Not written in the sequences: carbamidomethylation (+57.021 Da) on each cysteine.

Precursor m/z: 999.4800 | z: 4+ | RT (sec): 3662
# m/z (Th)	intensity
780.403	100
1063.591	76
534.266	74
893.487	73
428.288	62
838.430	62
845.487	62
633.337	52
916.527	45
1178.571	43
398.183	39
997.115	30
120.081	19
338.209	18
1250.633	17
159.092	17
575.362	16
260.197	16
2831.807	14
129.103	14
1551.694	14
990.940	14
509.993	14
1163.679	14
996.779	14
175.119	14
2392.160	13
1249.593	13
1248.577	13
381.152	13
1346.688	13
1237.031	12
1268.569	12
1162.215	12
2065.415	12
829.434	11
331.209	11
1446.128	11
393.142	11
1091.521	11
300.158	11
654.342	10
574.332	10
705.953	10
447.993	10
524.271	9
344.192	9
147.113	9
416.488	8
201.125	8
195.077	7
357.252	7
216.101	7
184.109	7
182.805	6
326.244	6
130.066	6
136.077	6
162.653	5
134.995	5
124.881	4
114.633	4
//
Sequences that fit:
  NPWLNVDSVFMGN(+0.98)HAEREEYVQEDAGIIFVGSTNR	outside chance, 30%
  NPWLN(+0.98)VDSVFMGNHAEREEYVQEDAGIIFVGSTNR	outside chance, 25%
  NPWLNVDSVFMGNHAEREEYVQ(+0.98)EDAGIIFVGSTNR	outside chance, 20%
  NPWLNVDSVFMGNHAEREEYVQEDAGIIFVGSTNR via the M+1 peak	outside chance, 10%
Protein: Protein-glutamine gamma-glutamyltransferase E (TGM3, Q08188)
Protein positions: 136-170
Species: Homo sapiens
Neutral mass: 3993.891 Da
Fragment annotation under the best match: 175.119 -> y1; 534.266 -> y5; 633.337 -> y6; 780.403 -> y7; 893.487 -> y8; 1063.591 -> y10; 1162.215 -> y31 3+; 398.183 -> b3; 997.115 -> b26 3+; 1551.694 -> b27 2+; 195.077 -> b2-NH3; 381.152 -> b3-NH3; 184.109 -> a2; 216.101 -> internal TN; 120.081 -> F immonium; 136.077 -> Y immonium; 159.092 -> W immonium

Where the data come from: The biological material was derived from Homo sapiens. The spectra were recorded with HCD fragmentation.